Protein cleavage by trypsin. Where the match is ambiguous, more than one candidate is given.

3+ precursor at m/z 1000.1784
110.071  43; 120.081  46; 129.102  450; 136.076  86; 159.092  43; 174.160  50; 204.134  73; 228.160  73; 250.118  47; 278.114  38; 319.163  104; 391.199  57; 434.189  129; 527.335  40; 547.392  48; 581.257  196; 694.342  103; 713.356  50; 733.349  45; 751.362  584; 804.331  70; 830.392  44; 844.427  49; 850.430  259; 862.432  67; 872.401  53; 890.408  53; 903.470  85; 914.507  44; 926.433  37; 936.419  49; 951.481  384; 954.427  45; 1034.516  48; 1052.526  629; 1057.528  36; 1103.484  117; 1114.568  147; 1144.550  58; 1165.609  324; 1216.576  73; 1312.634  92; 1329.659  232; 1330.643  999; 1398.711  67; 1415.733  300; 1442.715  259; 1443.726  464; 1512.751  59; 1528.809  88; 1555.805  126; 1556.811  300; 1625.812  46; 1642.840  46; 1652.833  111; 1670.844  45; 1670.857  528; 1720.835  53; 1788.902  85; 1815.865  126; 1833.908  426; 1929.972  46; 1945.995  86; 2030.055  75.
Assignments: 204.134 is y2 +GK, 319.163 is y3 +D, 434.189 is y4 +D, 581.257 is y5 +F, 694.342 is y6 +L, 751.362 is y7 +G, 850.430 is y8 +V, 951.481 is y9 +T, 1052.526 is y10 +T, 1165.609 is y11 +L, 1442.715 is y13 +NY, 1555.805 is y14 +L, 862.432 is y23^3, 527.335 is b4, 1114.568 is b9, 1330.643 is b11 +TD, 1443.726 is b12 +I, 1556.811 is b13 +L, 1670.857 is b14 +N, 1833.908 is b15 +Y, 129.102 is y1-18, 733.349 is y7-18, 1034.516 is y10-18, 1312.634 is b11-18, 713.356 is b12-18^2, 1652.833 is b14-18, 1929.972 is b16-17, 2030.055 is b17-18, 1415.733 is a12, 1528.809 is a13, 250.118 is int NY-28, 278.114 is int NY, 391.199 is int LNY, 110.071 is Imm-H, 120.081 is Imm-F, 136.076 is Imm-Y, 159.092 is Imm-W
Suggested sequence: KVWLSFTHDTDILNYLTTVGLFDDGK [0.99]
Modified residues: none; Molecular formula: C139H208N32O42; Monoisotopic mass: 2997.5124 Da; Error: +0.3 ppm; Bonds covered: 17 of 25; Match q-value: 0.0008; Neutral mass: 2997.513 Da; Specificity: one end was not made by the enzyme; Order taken from the database: K1-W3, S5-D9, T10-D11, G25-K26